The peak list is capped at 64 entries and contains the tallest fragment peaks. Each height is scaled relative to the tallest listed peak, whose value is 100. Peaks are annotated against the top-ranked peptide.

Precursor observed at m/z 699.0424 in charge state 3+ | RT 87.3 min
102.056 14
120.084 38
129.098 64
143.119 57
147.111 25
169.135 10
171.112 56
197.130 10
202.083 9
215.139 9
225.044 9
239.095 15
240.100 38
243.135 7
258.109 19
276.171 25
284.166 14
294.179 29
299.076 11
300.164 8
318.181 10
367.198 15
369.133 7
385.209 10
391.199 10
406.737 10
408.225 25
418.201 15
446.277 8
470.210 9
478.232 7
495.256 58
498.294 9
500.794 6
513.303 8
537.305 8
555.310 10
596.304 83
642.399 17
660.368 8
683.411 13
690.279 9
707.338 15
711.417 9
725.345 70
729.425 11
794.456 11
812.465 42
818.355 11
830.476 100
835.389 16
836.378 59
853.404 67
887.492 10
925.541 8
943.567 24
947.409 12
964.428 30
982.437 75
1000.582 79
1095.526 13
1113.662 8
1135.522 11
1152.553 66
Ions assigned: 147.111 (y1), 294.179 (y2), 408.225 (y3), 495.256 (y4), 596.304 (y5), 725.345 (y6), 853.404 (y7), 982.437 (y8), 1095.526 (y9), 1152.553 (y10), 171.112 (b2), 318.181 (b3), 446.277 (b4), 642.399 (b6), 729.425 (b7), 830.476 (b8), 943.567 (b9), 1000.582 (b10), 500.794 (b10^2), 1113.662 (b11), 276.171 (y2-H2O), 391.199 (y3-NH3), 478.232 (y4-NH3), 707.338 (y6-H2O), 835.389 (y7-H2O), 836.378 (y7-NH3), 418.201 (y7-H2O^2), 964.428 (y8-H2O), 1135.522 (y10-NH3), 711.417 (b7-H2O), 812.465 (b8-H2O), 406.737 (b8-H2O^2), 925.541 (b9-H2O), 143.119 (a2), 169.135 (int. PV-CO), 197.130 (int. PV), 202.083 (int. SN), 215.139 (int. TI), 243.135 (int. LE), 258.109 (int. EQ), 385.209 (int. PVST), 498.294 (int. PVSTI), 555.310 (int. PVSTIG), 102.056 (E immonium)
Candidates, best first: {"VAFKPVSTIGLEQETSNFK": "near certain"}
PTMs: none; Formula: C95H151N23O30; Calculated monoisotopic mass: 2094.0997 Da; Mass error: +2.7 ppm; Intensity explained: 80%; Organism: Paramecium tetraurelia; Precursor neutral mass: 2094.105 Da; Stretches of unproven order: V1-A2, P5-V6

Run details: This one is from Paramecium tetraurelia. Experimental condition: material: whole-cell extract; time: beginning of sexual cycle (meiosis); medium: WGP medium, then starved; extract: anti-FLAG immunoprecipitate. Protease used: trypsin. Data acquired on Q Exactive.